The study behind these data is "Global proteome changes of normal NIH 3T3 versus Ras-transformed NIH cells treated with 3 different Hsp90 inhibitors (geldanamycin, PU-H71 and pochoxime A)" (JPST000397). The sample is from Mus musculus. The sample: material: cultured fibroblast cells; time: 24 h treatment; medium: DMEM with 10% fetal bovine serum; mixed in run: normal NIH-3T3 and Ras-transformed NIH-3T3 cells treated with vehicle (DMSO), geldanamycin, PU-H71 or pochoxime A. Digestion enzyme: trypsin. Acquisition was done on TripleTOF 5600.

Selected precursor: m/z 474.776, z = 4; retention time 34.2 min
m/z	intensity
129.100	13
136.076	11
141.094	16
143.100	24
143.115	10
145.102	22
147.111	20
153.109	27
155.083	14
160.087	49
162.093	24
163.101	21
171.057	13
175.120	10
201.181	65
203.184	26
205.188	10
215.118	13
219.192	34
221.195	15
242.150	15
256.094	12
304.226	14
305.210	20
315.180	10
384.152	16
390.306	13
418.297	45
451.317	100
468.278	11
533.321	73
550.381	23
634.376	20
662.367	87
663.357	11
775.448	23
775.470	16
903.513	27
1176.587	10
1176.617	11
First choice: [iTRAQ8plex]-LDELQASDVAVK[iTRAQ8plex] 99%
PTMs: an iTRAQ 8-plex tag on the N-terminus and an iTRAQ 8-plex tag on K12 | Formula: C69[13C]14H142N20[15N]2O27 | Calculated monoisotopic mass: 1895.0825 Da | Bond coverage: 8 of 11 | Protein: Nucleoprotein TPR (Tpr, F6ZDS4) | Organism: Mus musculus | Precursor neutral mass: 1895.075 Da | Stretches of unproven order: A6-D8, V9-A10
Identified fragments: y1 = 451.32, y2 = 550.38, b1 = 418.30, b2 = 533.32, b3 = 662.37, b4 = 775.45, b5 = 903.51, b8 = 1176.62, a1 = 390.31, a3 = 634.38, internal-LQ = 242.15, tag ion = 305.21